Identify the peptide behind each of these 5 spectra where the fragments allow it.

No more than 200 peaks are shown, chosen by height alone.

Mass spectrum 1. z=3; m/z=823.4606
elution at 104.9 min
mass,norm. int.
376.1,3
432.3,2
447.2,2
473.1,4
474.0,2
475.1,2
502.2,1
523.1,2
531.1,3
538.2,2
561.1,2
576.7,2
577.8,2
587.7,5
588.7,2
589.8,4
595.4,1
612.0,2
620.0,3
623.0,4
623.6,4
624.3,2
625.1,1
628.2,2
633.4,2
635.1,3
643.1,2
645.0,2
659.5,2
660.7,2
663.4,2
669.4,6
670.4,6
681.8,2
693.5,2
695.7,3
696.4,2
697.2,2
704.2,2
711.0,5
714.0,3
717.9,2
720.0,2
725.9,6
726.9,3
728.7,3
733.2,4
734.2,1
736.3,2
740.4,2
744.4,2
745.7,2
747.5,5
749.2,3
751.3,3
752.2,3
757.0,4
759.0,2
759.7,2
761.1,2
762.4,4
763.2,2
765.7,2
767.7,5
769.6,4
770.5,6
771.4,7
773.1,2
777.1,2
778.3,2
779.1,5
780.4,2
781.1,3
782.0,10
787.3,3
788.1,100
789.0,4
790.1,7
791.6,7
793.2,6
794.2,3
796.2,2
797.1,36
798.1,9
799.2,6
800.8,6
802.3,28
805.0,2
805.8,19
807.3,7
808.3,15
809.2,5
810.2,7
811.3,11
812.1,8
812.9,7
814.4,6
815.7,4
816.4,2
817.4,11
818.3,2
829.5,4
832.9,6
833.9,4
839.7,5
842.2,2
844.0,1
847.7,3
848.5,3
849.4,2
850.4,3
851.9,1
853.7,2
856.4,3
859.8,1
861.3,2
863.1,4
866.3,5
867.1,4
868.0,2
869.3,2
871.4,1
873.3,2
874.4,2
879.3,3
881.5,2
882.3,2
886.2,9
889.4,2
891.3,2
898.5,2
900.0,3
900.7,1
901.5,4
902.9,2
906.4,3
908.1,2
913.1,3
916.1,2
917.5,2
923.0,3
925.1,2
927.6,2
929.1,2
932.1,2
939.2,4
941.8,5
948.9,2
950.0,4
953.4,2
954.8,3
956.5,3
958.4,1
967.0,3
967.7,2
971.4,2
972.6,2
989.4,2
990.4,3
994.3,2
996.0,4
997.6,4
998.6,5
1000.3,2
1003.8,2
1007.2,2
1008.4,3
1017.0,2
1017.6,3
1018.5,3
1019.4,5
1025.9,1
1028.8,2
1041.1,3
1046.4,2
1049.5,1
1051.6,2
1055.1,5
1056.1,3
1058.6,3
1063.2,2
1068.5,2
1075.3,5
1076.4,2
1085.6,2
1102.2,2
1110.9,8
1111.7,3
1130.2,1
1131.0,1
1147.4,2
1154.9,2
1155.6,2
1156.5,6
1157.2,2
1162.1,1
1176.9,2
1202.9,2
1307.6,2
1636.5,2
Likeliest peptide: no reliable match

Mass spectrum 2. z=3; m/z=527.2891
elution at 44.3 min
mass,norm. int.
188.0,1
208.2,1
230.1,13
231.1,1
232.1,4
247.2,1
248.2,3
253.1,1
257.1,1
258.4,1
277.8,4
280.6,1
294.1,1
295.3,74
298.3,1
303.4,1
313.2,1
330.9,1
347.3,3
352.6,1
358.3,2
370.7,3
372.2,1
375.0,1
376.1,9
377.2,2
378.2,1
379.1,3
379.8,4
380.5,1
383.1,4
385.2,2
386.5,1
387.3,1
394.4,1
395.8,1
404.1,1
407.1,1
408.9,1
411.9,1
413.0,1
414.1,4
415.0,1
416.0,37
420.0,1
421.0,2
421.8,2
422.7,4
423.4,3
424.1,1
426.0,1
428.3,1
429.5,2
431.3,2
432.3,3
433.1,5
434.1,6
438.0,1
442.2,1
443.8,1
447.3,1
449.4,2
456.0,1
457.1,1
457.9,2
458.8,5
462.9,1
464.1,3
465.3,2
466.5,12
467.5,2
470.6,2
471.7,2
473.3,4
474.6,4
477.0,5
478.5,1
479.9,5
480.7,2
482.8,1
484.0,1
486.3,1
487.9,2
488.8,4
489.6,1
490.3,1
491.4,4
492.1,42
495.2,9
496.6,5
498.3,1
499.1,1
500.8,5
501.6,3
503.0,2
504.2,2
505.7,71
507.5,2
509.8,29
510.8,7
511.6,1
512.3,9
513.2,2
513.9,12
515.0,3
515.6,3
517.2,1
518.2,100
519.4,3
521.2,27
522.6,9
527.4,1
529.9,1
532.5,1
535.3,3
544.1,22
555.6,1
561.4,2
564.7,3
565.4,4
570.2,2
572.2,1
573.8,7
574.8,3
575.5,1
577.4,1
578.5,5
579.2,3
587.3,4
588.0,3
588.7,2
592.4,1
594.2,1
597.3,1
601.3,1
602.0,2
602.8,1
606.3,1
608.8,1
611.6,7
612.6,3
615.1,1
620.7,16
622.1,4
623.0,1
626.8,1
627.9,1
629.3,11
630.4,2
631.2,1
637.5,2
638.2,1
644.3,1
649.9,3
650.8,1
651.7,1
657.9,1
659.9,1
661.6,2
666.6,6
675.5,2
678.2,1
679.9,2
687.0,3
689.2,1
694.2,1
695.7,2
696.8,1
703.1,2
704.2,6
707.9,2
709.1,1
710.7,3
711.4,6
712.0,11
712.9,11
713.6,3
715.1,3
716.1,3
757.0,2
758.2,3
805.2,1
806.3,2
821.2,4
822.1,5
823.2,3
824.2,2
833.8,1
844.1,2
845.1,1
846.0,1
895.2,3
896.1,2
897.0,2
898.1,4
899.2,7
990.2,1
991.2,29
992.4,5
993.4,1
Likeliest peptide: none found

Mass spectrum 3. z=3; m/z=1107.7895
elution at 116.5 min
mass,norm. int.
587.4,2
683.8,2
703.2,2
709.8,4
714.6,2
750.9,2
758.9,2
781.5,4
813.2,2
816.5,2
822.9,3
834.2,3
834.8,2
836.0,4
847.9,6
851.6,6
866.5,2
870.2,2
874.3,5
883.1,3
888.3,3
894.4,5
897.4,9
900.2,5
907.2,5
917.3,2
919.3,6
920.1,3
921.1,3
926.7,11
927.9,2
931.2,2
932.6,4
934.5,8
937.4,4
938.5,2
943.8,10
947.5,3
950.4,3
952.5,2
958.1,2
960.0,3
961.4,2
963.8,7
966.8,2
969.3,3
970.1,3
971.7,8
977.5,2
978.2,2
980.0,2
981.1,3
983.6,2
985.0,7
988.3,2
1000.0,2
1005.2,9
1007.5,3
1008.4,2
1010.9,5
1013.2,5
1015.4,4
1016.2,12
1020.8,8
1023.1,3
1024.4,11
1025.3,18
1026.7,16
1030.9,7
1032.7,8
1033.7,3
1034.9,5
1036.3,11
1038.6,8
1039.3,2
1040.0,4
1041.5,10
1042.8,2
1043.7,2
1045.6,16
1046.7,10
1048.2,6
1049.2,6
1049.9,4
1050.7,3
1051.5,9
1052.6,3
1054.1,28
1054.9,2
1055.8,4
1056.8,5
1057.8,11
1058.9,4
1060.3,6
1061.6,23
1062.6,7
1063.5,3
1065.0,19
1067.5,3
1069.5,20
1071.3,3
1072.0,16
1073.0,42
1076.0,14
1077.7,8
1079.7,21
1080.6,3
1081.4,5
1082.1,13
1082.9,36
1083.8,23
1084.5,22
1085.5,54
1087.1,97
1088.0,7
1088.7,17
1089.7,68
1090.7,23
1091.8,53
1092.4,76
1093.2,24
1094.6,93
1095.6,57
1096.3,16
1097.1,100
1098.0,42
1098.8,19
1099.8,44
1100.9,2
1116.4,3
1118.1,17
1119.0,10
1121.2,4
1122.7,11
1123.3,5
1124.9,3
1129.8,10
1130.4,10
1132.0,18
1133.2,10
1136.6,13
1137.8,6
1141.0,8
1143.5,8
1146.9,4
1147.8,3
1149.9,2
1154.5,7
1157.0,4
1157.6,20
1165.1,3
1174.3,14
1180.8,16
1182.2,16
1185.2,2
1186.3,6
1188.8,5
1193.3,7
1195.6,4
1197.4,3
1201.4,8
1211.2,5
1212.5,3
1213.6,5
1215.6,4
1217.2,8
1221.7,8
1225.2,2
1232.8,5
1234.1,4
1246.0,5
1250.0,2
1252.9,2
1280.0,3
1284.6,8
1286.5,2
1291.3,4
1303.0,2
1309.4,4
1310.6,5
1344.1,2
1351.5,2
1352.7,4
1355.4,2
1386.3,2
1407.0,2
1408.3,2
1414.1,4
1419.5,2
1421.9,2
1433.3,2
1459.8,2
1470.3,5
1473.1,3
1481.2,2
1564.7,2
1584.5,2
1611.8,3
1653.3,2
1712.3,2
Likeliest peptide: unknown

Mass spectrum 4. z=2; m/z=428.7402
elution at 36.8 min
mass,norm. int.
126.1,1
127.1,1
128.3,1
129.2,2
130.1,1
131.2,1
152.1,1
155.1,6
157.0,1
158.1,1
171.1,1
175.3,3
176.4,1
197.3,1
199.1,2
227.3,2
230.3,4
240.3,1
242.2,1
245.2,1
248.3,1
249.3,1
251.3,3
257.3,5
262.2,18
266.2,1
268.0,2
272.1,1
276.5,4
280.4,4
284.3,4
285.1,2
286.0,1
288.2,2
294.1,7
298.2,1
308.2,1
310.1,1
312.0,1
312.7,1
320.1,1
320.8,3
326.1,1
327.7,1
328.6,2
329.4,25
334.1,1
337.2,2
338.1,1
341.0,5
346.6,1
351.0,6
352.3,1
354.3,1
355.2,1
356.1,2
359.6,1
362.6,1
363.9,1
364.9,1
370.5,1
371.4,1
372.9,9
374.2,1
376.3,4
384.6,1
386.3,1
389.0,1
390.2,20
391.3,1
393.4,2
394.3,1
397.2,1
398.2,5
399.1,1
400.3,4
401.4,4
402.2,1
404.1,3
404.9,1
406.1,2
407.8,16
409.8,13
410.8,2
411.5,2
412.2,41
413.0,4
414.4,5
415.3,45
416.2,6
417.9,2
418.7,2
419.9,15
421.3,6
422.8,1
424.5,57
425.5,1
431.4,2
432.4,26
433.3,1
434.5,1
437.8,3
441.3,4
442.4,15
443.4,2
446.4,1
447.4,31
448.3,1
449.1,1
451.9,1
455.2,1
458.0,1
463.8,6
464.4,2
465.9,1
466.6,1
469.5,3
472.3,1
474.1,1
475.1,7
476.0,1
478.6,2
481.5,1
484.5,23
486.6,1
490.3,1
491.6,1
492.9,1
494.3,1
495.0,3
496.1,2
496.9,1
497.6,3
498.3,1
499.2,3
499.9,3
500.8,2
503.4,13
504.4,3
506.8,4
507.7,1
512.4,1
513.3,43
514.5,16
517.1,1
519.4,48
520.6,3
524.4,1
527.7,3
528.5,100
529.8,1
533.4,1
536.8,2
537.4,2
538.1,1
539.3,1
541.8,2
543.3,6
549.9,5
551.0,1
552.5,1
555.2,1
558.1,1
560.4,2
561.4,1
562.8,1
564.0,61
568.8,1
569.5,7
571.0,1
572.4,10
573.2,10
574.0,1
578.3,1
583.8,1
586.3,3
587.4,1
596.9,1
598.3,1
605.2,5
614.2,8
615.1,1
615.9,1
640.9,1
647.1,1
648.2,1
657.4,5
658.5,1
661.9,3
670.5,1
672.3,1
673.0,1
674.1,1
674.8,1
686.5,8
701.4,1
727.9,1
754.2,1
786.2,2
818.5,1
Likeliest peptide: unidentified

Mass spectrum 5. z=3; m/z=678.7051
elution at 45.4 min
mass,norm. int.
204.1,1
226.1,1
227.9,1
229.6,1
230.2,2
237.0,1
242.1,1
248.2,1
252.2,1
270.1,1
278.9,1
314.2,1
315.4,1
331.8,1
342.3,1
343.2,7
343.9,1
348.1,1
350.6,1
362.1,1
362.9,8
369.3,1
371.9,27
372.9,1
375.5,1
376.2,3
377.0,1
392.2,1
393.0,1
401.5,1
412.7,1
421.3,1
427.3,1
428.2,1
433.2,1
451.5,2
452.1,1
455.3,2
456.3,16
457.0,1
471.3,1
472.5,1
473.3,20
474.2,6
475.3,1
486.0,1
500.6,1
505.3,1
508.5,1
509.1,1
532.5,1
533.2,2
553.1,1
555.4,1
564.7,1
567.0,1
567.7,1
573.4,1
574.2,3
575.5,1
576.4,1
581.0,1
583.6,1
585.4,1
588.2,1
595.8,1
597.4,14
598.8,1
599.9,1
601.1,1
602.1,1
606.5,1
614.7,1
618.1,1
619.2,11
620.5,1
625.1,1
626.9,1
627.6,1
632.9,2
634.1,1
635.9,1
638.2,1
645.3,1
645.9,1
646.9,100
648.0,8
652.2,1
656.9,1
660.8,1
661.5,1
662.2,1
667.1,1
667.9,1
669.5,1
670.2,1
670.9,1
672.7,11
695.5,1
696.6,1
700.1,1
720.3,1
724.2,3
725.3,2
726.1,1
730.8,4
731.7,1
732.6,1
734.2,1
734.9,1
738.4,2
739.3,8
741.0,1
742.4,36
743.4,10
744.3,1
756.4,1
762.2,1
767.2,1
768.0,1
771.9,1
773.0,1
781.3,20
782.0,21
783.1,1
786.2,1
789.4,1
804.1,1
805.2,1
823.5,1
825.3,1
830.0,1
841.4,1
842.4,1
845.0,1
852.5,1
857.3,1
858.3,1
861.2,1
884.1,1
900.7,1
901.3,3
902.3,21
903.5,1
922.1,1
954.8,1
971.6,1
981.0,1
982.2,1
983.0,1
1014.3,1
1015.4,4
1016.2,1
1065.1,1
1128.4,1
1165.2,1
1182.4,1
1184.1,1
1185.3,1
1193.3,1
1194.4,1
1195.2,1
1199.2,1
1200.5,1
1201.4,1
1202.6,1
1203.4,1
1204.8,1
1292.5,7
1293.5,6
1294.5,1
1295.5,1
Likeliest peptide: not identified

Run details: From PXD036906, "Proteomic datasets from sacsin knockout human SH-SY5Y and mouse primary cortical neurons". Source species: Mus musculus. The protease used was trypsin. The data were collected using CID fragmentation. MS2 resolution: low (0.5 m/z tolerance).